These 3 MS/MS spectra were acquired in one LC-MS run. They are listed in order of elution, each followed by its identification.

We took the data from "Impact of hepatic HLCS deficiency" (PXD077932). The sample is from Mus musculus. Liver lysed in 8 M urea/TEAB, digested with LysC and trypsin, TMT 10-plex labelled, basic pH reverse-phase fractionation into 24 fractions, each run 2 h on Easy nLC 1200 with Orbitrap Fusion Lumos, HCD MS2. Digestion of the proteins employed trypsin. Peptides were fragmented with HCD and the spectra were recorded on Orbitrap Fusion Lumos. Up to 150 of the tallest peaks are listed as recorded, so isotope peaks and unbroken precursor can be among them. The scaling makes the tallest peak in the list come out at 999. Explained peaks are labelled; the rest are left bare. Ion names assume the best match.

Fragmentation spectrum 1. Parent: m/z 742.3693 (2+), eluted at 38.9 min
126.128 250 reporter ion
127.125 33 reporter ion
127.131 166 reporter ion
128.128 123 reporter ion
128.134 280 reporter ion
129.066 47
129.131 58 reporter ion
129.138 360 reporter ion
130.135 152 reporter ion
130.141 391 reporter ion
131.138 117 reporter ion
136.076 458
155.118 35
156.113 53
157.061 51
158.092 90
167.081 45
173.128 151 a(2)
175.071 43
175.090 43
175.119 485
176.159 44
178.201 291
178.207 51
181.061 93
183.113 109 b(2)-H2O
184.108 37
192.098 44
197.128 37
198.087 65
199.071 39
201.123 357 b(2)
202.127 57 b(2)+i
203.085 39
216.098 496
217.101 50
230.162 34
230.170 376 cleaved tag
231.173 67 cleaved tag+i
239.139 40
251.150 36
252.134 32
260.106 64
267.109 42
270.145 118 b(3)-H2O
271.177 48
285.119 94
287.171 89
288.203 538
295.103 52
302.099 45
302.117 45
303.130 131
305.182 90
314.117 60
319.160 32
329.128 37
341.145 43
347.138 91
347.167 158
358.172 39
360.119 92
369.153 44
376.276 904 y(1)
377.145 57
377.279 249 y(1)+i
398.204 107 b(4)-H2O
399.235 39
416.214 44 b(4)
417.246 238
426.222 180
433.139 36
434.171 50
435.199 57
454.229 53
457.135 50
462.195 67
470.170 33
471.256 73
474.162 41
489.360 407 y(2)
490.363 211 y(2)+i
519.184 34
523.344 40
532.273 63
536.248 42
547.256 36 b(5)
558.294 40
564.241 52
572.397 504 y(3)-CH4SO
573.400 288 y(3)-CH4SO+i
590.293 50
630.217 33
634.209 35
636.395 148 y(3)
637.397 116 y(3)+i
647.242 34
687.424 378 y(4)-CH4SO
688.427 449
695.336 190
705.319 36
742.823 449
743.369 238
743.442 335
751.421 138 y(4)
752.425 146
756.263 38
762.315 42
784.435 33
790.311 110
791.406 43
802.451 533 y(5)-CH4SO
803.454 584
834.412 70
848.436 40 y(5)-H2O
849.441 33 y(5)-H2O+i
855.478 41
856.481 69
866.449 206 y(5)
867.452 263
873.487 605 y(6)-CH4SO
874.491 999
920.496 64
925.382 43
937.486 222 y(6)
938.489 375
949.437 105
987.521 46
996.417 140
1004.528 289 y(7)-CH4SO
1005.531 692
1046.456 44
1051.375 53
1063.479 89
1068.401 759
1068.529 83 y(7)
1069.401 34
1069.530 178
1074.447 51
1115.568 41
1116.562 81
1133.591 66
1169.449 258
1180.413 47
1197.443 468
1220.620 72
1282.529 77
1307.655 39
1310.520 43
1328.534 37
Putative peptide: LSSQMADDM[Oxidation]LK[TMT6plex]
Confidence: very high, 99%

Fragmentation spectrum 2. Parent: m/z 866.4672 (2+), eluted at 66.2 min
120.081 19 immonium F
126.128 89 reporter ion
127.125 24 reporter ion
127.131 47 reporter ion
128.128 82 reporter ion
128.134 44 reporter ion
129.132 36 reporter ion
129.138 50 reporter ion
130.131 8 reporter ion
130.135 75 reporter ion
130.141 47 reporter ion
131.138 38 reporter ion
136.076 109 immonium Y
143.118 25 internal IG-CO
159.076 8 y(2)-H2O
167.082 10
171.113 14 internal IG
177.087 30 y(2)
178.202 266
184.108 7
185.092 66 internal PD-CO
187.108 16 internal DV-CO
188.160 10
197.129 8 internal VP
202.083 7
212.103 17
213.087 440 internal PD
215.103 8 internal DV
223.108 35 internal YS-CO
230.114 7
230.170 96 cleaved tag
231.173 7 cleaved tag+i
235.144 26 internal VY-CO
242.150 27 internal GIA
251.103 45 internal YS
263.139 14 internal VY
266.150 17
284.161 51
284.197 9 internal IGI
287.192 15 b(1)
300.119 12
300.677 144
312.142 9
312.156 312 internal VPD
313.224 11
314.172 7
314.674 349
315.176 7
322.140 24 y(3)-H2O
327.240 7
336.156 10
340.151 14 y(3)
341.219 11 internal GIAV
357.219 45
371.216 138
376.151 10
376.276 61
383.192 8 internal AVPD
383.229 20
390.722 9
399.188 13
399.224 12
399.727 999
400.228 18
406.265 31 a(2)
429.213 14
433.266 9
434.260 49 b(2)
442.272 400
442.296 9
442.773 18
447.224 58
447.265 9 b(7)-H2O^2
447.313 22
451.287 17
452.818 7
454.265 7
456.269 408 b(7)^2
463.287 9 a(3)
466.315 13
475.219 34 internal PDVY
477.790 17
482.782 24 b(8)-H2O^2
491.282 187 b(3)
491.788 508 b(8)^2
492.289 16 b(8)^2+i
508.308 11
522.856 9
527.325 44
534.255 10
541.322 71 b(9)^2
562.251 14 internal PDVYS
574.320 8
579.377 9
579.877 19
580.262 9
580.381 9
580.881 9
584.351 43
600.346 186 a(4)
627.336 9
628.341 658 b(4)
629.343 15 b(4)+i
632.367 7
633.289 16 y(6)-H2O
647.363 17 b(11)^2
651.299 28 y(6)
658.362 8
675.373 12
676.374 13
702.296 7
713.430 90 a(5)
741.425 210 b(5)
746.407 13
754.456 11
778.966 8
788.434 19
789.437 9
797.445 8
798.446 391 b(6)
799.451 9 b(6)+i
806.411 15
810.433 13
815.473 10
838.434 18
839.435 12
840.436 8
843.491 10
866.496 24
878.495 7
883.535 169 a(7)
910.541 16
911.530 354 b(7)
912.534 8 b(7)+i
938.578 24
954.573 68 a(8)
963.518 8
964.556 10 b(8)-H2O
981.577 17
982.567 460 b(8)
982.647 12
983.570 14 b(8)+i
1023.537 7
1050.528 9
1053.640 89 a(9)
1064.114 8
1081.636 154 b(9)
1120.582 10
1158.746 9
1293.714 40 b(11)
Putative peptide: [TMT6plex]-GFGHIGIAVPDVYSA
Confidence: very high, 99%

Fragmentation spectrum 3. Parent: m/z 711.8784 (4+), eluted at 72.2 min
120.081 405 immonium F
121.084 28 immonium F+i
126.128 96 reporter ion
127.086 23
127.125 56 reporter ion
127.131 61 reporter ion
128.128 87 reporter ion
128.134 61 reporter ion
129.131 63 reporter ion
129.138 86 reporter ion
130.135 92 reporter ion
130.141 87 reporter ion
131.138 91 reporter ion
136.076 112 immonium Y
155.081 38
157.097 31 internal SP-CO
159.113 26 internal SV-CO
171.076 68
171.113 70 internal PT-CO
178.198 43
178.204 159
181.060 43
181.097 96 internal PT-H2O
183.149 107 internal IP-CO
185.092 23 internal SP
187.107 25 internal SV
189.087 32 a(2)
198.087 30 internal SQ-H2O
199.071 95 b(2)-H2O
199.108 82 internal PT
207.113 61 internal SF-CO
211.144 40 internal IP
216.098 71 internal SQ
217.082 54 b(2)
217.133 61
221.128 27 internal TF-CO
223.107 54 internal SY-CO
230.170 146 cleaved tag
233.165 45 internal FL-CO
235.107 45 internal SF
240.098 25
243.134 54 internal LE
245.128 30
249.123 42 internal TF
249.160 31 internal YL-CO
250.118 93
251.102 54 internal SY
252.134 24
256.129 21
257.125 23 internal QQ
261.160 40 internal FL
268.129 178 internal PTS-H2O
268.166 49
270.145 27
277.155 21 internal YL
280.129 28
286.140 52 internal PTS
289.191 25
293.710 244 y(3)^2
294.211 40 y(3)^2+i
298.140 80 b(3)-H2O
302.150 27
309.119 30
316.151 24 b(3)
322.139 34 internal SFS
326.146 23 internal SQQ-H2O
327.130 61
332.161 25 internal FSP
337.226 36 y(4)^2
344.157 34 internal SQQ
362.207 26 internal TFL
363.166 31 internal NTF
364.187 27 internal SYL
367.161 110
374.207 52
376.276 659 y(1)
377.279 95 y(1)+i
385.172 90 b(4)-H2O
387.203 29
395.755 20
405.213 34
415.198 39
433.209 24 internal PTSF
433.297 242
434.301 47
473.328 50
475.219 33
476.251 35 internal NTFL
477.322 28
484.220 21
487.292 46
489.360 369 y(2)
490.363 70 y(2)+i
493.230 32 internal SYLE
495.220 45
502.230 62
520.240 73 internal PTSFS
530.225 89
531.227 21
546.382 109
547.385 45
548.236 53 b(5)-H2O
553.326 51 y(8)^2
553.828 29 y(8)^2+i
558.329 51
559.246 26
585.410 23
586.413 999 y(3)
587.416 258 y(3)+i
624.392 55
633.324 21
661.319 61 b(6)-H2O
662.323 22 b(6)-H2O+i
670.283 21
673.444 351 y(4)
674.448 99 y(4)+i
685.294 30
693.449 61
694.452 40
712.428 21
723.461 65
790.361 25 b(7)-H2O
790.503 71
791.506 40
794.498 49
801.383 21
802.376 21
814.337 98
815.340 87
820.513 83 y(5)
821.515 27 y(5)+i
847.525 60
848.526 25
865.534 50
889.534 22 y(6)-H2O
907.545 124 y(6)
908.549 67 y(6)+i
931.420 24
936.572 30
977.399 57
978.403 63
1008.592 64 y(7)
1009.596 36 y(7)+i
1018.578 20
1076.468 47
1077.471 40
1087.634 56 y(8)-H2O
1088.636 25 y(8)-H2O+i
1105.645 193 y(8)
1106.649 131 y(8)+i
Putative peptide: ESVSYLESQQNTFLIPTSFSPLK[TMT6plex]
Confidence: high, 90%